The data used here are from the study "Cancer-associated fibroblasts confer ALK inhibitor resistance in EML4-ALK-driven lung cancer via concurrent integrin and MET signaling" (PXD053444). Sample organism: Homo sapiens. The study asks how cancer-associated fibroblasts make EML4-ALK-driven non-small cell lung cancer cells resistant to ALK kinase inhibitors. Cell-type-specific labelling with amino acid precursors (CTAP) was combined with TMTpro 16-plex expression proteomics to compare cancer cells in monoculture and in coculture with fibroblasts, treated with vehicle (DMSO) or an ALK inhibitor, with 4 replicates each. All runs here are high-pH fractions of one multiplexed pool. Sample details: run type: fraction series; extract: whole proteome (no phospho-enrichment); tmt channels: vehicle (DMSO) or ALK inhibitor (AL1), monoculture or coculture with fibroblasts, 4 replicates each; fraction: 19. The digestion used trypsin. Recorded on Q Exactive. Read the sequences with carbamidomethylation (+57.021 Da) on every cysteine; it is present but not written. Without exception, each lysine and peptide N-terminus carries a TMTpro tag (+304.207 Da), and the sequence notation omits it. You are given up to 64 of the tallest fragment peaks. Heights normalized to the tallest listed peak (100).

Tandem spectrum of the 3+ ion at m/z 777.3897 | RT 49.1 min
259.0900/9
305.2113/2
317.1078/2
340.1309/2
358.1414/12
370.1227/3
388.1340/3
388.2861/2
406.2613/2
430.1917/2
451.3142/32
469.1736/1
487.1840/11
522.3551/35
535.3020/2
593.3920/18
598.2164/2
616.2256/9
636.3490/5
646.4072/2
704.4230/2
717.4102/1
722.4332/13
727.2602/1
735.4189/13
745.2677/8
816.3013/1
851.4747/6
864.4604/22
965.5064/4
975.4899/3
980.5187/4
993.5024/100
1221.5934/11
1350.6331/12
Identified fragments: y1 +K (451.3142); y2 +A (522.3551); y3 +A (593.3920); y4 +E (722.4332); y5 +E (851.4747); y6 +E (980.5187); b1 +T (406.2613); b2 +E (535.3020); b3 +T (636.3490); b4 +V (735.4189); b5 +E (864.4604); b6 +E (993.5024); b8 +PM (1221.5934); b9 +E (1350.6331); y4-H2O (704.4230); b4-H2O (717.4102); b6-H2O (975.4899); a6 (965.5064); internal EE (259.0900); internal EPM-H2O (340.1309); internal EPM (358.1414); internal EEE-H2O (370.1227); internal EEE (388.1340); internal EEPM (487.1840); internal PMEEE (616.2256); internal PMEEEE (745.2677); whole tag (305.2113)
Call: TETVEEPMEEEEAAK
P(correct): 0.99
Competing matches: nothing close
Chemical formula: C86[13C]14H162N18[15N]4O38S | Theoretical neutral mass: 2329.1492 Da | Error: -0.8 ppm | Intensity explained: 96% | Cleavages seen: 13 of 14 | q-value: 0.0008 | Source protein: Endoplasmin (HSP90B1, P14625) | Taxon: Homo sapiens | Neutral mass: 2329.147 Da | Order not fixed by the main ion series: P7-M8